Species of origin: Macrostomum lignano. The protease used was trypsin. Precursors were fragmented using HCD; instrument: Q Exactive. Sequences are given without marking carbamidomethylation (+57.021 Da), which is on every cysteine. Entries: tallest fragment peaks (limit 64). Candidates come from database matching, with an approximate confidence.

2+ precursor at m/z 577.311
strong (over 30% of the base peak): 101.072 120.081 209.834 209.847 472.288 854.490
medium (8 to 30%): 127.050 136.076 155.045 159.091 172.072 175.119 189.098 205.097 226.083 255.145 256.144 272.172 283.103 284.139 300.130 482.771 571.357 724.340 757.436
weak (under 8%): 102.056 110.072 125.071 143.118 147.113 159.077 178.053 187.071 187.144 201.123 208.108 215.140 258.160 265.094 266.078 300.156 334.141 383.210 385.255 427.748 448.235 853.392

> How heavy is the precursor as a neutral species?
The calculation (m/z − 1.00728) × 2 returns 1152.607 Da.

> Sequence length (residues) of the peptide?
10 amino acid residues.

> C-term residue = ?
Arginine, written R.

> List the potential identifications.
GNQPWVSLPR, probability 99%

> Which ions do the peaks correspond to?
175.12 y1, 272.17 y2, 385.26 y3, 472.29 y4, 571.36 y5, 757.44 y6, 854.49 y7, 427.75 y7 2+, 172.07 b2, 300.13 b3, 255.15 y2-NH3, 482.77 y8-H2O 2+, 155.05 b2-NH3, 283.10 b3-NH3, 201.12 internal SL, 256.14 internal PW-CO, 284.14 internal PW, 383.21 internal PWV, 101.07 immonium Q, 159.09 immonium W